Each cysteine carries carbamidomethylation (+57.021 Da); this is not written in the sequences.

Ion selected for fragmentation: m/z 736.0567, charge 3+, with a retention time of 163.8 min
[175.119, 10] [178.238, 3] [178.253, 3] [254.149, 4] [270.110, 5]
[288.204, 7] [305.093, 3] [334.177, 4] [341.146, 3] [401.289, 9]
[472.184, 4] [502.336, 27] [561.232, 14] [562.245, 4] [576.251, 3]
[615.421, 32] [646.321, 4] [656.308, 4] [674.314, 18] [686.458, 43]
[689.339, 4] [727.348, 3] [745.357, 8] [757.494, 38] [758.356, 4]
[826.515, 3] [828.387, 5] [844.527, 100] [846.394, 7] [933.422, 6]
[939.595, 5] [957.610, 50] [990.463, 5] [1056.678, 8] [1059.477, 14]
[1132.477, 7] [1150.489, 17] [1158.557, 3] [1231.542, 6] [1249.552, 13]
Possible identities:
- GPDAGYIATSGCVLSAALTLIR	99%
Modifications: only the fixed ones | Elemental formula: C96H160N26O31S | Calculated mass: 2205.1464 Da | Precursor error: +0.9 ppm | Backbone bonds with an ion: 18 of 21 | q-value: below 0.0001 | From protein: Lipid droplet localized protein (ldp-1, Q9GZE9) | Protein positions: 363-384 | Species: Caenorhabditis elegans | Observed mass: 2205.148 Da | Order not shown by the fragments: G1-D3, G5-Y6
Assignments:
[175.119, 10][y1] [178.238, 3][none] [178.253, 3][none] [254.149, 4][none] [270.110, 5][b3]
[288.204, 7][y2] [305.093, 3][int SGC] [334.177, 4][int GYI] [341.146, 3][b4] [401.289, 9][y3]
[472.184, 4][none] [502.336, 27][y4] [561.232, 14][b6] [562.245, 4][none] [576.251, 3][none]
[615.421, 32][y5] [646.321, 4][a7] [656.308, 4][b7-H2O] [674.314, 18][b7] [686.458, 43][y6]
[689.339, 4][none] [727.348, 3][b8-H2O] [745.357, 8][b8] [757.494, 38][y7] [758.356, 4][none]
[826.515, 3][y8-H2O] [828.387, 5][b9-H2O] [844.527, 100][y8] [846.394, 7][b9] [933.422, 6][b10]
[939.595, 5][y9-H2O] [957.610, 50][y9] [990.463, 5][b11] [1056.678, 8][y10] [1059.477, 14][none]
[1132.477, 7][b12-H2O] [1150.489, 17][b12] [1158.557, 3][none] [1231.542, 6][b13-H2O] [1249.552, 13][b13]

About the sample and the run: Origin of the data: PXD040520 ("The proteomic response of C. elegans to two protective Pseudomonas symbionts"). The sample is from Caenorhabditis elegans. Experimental condition: material: whole body; genotype: wild type; treatment: Escherichia coli OP50 (control); time: 12 h post L4 (young adult); medium: peptone-free medium plates. Peptides were produced with trypsin as the protease. The measurements used Orbitrap Fusion Lumos as the mass spectrometer and HCD for fragmentation.